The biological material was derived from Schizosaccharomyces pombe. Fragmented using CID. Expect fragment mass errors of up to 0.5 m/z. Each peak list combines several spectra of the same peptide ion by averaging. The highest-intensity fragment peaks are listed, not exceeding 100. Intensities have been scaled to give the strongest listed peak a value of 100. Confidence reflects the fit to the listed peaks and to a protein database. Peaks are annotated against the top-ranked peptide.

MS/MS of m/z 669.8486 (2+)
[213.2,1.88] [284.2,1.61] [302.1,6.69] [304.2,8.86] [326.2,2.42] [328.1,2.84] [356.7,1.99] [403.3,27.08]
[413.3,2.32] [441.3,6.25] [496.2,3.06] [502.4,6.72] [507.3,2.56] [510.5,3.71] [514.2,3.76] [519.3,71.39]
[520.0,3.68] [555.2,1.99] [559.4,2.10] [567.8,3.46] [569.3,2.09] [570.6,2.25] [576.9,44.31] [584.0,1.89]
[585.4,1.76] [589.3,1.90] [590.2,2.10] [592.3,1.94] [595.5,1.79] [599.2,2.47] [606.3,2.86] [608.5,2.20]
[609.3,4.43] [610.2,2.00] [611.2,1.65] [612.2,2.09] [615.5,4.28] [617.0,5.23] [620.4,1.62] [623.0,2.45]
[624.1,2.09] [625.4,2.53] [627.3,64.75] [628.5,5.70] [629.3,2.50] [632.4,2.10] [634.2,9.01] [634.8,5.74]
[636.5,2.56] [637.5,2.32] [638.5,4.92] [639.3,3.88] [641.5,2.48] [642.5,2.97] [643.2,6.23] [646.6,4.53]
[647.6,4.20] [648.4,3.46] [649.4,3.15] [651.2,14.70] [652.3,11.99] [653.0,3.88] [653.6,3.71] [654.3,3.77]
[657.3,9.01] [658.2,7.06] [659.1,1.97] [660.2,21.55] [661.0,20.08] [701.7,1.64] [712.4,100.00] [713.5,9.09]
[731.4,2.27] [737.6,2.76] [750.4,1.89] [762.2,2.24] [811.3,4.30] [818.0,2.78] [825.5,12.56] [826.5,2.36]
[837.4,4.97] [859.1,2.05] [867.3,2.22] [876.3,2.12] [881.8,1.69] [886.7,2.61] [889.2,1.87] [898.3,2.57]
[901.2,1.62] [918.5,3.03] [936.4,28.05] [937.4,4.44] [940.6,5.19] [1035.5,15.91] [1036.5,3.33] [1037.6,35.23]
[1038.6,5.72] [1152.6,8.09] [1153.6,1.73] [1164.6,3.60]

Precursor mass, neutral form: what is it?
1337.683 Da = 2 × (m/z − 1.00728).

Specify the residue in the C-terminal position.
R = arginine.

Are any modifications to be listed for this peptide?
No.

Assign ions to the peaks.
712.4 → y6
519.3 → y9++
627.3 → b6
576.9 → y10++
1037.6 → y9
936.4 → b9
403.3 → y3
1035.5 → b10
825.5 → y7
713.5 → y6 isotope
304.2 → y2
1152.6 → y10
502.4 → y4
302.1 → b3
1038.6 → y9 isotope
940.6 → y8
837.4 → b8
937.4 → b9 isotope
609.3 → b6-H2O
615.5 → y5
514.2 → b5
1164.6 → b11
1036.5 → b10 isotope
496.2 → b5-H2O
918.5 → b9-H2O
826.5 → y7 isotope
610.2 → b6-H2O isotope
1153.6 → y10 isotope

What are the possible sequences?
- GEDPDLPLVVER, 99%

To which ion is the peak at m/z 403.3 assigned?
m/z 403.3 is y3: the last 3 residues (VER), charge 1+.

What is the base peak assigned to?
The signal at m/z 712.4 corresponds to y6, namely the last 6 residues (PLVVER), charge 1+.